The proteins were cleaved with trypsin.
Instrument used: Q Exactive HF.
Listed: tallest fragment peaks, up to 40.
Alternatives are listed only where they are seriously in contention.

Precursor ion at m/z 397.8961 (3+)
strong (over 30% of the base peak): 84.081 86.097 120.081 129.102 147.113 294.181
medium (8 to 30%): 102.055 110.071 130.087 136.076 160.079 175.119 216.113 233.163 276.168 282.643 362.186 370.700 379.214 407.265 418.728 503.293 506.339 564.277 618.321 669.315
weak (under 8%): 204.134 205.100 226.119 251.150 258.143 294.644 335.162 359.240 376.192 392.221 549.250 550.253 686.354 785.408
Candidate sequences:
- KKEEGNVLFK | 99%
Calculated mass: 1190.6659 Da | Backbone bonds with an ion: 6 of 9 | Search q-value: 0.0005 | Residues whose order the peaks leave open: G5-N6
Assignments:
mz,ion
147.113,y1
294.181,y2
407.265,y3
204.134,y3 2+
506.339,y4
129.102,b2 2+
258.143,b4 2+
686.354,b6
785.408,b7
130.087,y1-NH3
669.315,b6-NH3
335.162,b6-NH3 2+
392.221,precursor-NH3 3+
84.081,imm(K-NH3)
86.097,imm(L/I)
102.055,imm(E)
120.081,imm(F)